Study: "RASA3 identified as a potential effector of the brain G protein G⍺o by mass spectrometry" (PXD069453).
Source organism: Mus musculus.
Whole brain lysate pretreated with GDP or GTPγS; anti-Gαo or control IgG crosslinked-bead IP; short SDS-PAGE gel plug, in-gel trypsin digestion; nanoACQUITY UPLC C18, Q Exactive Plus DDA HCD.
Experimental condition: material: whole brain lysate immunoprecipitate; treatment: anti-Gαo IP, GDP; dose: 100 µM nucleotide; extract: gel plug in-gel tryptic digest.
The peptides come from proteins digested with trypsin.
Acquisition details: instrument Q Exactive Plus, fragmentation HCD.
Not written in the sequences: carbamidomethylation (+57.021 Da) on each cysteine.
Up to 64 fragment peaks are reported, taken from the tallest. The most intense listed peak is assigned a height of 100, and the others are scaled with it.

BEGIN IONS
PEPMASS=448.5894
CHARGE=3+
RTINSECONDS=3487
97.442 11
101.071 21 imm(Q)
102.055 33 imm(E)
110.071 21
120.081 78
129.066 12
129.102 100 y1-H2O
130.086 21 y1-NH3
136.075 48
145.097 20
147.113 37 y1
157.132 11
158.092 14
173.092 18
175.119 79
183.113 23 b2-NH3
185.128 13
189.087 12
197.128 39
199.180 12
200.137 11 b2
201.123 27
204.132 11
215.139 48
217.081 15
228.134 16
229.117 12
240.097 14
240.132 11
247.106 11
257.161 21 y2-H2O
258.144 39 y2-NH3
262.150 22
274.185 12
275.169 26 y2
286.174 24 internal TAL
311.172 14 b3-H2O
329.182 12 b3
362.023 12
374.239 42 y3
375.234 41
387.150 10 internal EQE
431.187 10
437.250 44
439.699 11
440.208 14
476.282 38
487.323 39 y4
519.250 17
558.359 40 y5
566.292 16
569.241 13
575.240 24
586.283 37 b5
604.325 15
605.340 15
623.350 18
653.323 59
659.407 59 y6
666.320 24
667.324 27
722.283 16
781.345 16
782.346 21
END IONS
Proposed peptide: AKEQEVTALVQK
Conf.: almost certain
Molecular formula: C58H102N16O20
Intensity explained: 37%
Organism: Mus musculus
Residues whose order the peaks leave open: A1-K2, Q4-E5